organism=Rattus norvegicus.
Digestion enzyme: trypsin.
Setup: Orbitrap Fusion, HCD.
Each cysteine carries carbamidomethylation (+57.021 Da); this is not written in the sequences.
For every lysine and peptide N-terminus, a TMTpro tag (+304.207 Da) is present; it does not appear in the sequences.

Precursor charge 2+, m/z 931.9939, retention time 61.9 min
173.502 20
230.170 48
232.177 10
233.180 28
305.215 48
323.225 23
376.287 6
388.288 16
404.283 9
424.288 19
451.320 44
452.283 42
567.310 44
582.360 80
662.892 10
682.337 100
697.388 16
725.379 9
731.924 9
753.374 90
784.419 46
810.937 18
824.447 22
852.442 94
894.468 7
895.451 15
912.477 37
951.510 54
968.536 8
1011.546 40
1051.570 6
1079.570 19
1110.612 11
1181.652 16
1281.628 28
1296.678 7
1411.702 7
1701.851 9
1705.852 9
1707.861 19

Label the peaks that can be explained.
451.320,y1 +K
582.360,y2 +M
697.388,y3 +D
784.419,y4 +S
912.477,y5 +Q
1011.546,y6 +V
1110.612,y7 +V
1181.652,y8 +A
1296.678,y9 +D
1411.702,y10 +D
452.283,b1 +F
567.310,b2 +D
682.337,b3 +D
753.374,b4 +A
852.442,b5 +V
951.510,b6 +V
1079.570,b7 +Q
1281.628,b9 +SD
894.468,y5-H2O
895.451,y5-NH3
424.288,a1
725.379,a4
824.447,a5
1051.570,a7
305.215,tag ion

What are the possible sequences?
1. FDDAVVQSDMK (prob. 0.99)